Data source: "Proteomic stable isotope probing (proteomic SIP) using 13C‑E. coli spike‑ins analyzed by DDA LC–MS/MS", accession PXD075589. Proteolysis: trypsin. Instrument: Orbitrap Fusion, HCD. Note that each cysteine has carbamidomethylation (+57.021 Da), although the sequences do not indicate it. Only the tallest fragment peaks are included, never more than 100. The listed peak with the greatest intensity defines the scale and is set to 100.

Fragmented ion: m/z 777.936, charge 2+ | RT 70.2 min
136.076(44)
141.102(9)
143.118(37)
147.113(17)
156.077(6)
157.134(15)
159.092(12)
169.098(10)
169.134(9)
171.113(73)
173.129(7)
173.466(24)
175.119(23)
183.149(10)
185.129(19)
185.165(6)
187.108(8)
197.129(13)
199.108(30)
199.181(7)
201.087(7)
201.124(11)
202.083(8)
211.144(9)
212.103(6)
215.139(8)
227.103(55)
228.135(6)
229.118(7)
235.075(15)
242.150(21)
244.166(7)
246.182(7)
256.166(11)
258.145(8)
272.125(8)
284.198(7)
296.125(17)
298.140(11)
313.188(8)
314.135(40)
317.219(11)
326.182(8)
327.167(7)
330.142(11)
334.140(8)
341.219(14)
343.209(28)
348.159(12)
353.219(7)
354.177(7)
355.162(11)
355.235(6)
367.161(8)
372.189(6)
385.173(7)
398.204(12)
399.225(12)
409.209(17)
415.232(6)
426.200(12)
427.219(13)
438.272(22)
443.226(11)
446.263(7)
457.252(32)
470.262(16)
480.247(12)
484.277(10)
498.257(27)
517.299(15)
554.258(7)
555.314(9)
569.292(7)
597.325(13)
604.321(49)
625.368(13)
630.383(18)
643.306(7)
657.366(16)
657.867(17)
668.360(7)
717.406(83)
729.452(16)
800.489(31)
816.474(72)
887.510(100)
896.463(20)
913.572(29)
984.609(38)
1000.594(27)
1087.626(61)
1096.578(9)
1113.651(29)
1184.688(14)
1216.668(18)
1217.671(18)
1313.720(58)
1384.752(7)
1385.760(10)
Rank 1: VAAPESLAVLFNPAR (prob. 0.99)
Modifications: none | Elemental formula: C71H115N19O20 | Explained intensity: 49% | Neutral mass: 1553.857 Da | Order not fixed by the main ion series: V1-A2, P13-A14
What each peak is:
887.510	y8
717.406	y6
171.113	b2
816.474	y7
1087.626	y10
1313.720	y12
604.321	y5
314.135	int PES
143.118	a2
457.252	y4
343.209	y3
1000.594	y9
498.257	int PESLA
175.119	y1
242.150	b3
1217.671	y11+i
1216.668	y11
657.867	y12^2+i
296.125	int PES-H2O
657.366	y12^2
597.325	int PESLAV
427.219	int PESL
298.140	int APE
1385.760	y13+i
326.182	y3-NH3
385.173	int APES
284.198	int LAV
1384.752	y13
668.360	b7